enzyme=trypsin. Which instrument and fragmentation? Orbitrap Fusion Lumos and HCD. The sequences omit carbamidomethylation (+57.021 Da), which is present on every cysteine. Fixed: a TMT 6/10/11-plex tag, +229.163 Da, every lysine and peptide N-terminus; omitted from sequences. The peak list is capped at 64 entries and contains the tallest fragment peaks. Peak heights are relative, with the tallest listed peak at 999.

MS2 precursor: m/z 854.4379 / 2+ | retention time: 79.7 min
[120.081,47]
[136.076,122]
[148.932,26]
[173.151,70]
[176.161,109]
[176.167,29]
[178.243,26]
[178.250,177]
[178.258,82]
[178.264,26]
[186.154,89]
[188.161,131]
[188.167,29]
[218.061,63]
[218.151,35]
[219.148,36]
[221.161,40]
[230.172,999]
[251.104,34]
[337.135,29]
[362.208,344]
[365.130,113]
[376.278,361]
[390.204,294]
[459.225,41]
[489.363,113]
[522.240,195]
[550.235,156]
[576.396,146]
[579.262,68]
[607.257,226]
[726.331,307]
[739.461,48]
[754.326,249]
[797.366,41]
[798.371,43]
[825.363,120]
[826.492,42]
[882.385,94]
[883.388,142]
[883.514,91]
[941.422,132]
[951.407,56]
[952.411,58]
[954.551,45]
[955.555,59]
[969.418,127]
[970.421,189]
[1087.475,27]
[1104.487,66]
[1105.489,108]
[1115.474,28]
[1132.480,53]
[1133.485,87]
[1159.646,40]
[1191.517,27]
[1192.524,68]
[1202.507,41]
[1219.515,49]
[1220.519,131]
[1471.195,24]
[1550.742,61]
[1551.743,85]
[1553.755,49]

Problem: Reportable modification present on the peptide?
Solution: No, nothing to report.

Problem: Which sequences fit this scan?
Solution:
#1 CCGFAGSYSIK | secure

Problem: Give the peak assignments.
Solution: 376.278 -> y1 +K; 489.363 -> y2 +I; 576.396 -> y3 +S; 739.461 -> y4 +Y; 826.492 -> y5 +S; 883.514 -> y6 +G; 954.551 -> y7 +A; 390.204 -> b1 +C; 550.235 -> b2 +C; 607.257 -> b3 +G; 754.326 -> b4 +F; 825.363 -> b5 +A; 882.385 -> b6 +G; 969.418 -> b7 +S; 1132.480 -> b8 +Y; 1219.515 -> b9 +S; 951.407 -> b7-H2O; 362.208 -> a1; 522.240 -> a2; 579.262 -> a3; 726.331 -> a4; 797.366 -> a5; 941.422 -> a7; 1104.487 -> a8; 1191.517 -> a9; 218.061 -> internal CG; 251.104 -> internal SY; 365.130 -> internal CGF; 120.081 -> immonium F; 136.076 -> immonium Y; 230.172 -> intact tag; 952.411 -> b7-H2O 13C

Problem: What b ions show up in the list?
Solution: b1, b2, b3, b4, b5, b6, b7, b8 and b9.

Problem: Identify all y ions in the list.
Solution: y1, y2, y3, y4, y5, y6 and y7.

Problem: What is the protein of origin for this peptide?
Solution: 4Fe-4S ferredoxin-type domain-containing protein (Dhaf_3083, B8G045), residues 644 to 654.